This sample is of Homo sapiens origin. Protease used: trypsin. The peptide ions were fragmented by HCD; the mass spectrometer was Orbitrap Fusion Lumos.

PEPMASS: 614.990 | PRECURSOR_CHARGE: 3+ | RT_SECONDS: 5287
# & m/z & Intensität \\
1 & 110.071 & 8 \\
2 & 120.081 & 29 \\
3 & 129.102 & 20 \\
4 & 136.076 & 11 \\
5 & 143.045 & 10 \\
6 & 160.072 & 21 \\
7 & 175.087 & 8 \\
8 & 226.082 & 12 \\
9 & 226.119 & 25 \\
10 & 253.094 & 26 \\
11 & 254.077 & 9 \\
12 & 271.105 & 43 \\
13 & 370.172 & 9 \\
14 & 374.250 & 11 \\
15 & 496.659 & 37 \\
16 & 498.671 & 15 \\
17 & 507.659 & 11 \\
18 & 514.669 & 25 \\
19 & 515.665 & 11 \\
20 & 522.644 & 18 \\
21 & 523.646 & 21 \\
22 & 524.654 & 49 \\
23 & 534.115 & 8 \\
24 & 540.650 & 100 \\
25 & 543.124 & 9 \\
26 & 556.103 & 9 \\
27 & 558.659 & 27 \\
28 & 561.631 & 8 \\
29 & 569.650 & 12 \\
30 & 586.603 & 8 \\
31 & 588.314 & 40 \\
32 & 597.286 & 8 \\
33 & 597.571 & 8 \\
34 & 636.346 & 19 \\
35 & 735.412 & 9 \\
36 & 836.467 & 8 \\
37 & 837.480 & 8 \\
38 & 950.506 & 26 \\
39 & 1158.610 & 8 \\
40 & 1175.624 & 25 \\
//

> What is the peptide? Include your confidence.
[Formyl]-NQVALNPQNTVFDAKR
ID confidence: 0.85
Next best: none

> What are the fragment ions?
m/z 271.105: b2
m/z 588.314: y10^2+
m/z 120.081: immonium F
m/z 950.506: y8
m/z 253.094: b2-H2O
m/z 1175.624: y10
m/z 636.346: y5
m/z 374.250: y3
m/z 143.045: b1
m/z 370.172: b3
m/z 254.077: b2-NH3
m/z 735.412: y6
m/z 1158.610: y10-NH3
m/z 836.467: y7